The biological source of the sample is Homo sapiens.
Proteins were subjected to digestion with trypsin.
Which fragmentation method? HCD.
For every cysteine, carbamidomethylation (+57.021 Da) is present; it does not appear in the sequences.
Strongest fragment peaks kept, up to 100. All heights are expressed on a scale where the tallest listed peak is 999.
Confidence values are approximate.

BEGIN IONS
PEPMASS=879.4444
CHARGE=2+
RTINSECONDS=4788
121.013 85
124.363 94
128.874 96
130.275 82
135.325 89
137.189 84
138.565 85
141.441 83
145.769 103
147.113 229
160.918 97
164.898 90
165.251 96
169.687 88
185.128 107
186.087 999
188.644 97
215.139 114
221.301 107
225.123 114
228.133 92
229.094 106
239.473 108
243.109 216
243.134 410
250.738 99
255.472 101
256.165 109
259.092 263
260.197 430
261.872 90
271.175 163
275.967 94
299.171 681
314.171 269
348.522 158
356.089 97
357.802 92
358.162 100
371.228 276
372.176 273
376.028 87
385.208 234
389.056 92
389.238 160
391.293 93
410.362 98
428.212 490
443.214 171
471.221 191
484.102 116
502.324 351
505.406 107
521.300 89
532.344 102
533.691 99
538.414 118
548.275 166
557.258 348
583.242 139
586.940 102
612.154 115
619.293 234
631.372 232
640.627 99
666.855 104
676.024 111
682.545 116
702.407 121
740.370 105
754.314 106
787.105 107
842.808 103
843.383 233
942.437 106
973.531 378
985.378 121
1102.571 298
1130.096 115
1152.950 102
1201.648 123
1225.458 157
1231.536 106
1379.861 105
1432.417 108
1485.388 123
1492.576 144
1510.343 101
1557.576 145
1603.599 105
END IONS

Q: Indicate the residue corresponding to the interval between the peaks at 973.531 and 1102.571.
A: The step is 129.040; glutamate (E) has residue mass 129.043 and matches it.

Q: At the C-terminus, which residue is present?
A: Lysine, written K.

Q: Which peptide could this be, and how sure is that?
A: {"(carb)-AALEEVEGDVAELELK": 0.99}

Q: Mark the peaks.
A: 186.087: b2, 299.171: b3, 428.212: b4, 260.197: y2, 973.531: y9, 502.324: y4, 557.258: b5, 1102.571: y10, 371.228: y3-H2O, 372.176: internal LEE, 314.171: internal ALE, 631.372: y5, 147.113: y1, 443.214: internal ALEE, 271.175: a3, 389.238: y3, 1201.648: y11, 702.407: y6, 358.162: internal EEV